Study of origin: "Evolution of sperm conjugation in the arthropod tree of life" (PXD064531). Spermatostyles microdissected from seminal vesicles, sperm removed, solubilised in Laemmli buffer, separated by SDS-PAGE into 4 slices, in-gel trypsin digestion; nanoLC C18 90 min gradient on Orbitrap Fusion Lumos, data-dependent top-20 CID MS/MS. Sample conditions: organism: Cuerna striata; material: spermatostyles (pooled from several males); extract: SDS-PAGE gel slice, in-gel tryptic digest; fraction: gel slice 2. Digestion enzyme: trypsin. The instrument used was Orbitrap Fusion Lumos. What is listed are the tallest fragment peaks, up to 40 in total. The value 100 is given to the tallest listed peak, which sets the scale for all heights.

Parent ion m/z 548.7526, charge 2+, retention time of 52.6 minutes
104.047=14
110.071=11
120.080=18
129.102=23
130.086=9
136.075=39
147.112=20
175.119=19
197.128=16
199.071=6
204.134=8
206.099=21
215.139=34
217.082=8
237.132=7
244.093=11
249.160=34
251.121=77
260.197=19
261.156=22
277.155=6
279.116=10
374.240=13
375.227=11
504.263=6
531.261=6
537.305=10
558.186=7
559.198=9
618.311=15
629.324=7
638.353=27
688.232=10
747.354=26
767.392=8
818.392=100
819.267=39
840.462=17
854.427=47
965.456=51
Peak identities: 147.112 is y_1; 260.197 is y_2; 375.227 is y_3; 504.263 is y_4; 618.311 is y_5; 747.354 is y_6; 818.392 is y_7; 965.456 is y_8; 279.116 is b_2; 129.102 is y_1-H2O; 130.086 is y_1-NH3; 251.121 is a_2; 244.093 is internal EN; 120.080 is Imm-F
Suggested sequence: MFAENEDLK
Assignment confidence: 0.99
Mods: none; Calculated mass: 1095.4907 Da; Intensity explained: 47%; Bonds covered: 8 of 8; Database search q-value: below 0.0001
Apparently also in the isolation window: EISETYLGGK, 2+, precursor 548.78. Ions: 204.134 is y_2; 261.156 is y_3; 374.240 is y_4; 537.305 is y_5; 638.353 is y_6; 767.392 is y_7; 854.427 is y_8